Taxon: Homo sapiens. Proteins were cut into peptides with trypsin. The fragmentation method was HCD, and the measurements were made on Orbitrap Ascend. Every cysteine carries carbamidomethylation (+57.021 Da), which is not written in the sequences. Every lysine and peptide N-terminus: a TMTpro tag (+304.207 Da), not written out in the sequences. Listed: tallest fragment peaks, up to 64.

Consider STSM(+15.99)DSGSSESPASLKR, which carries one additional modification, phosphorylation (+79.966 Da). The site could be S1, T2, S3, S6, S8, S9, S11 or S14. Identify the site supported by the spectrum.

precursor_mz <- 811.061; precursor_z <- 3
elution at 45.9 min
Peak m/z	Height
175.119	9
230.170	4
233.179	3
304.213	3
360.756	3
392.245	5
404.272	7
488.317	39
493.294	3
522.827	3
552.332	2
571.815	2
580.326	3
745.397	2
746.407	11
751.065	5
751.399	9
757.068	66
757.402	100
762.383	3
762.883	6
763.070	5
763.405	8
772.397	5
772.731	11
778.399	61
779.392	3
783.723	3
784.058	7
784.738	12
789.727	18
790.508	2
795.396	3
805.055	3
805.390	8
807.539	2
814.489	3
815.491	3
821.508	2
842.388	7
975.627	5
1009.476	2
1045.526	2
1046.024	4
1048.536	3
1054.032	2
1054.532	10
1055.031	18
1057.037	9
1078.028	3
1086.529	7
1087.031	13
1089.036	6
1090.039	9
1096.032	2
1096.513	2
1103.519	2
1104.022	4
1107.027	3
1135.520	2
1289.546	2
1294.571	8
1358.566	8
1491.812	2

Evidence: y7++ at 571.815 and b10 at 1289.546. Fits S11. Does not fit S9. y7++ at 571.815 and b10 at 1289.546 can be explained by S11 but not by S8. Modification at S11 explains y4++ at 404.272, y6++ at 488.317 and y6 at 975.627; modification at S14 does not. STSM(+15.99)DSGSSES(+79.97)PASLKR, modified at S11.

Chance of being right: 99%
Ion assignments:
175.119	y1
304.213	y2++
360.756	y3++
807.539	y4
404.272	y4++
975.627	y6
488.317	y6++
571.815	y7++
795.396	y12++
392.245	b1
493.294	b2
580.326	b3
842.388	b5
1289.546	b10
790.508	y4-NH3
522.827	y7-H3PO4++
1491.812	y12-H3PO4
746.407	y12-H3PO4++
1009.476	b8-CH4SO
1096.513	b9-CH4SO
1358.566	b11-H3PO4
552.332	a3
778.399	p-H3PO4+++
789.727	p-CH4SO+++
805.055	p-H2O+++
805.390	p-NH3+++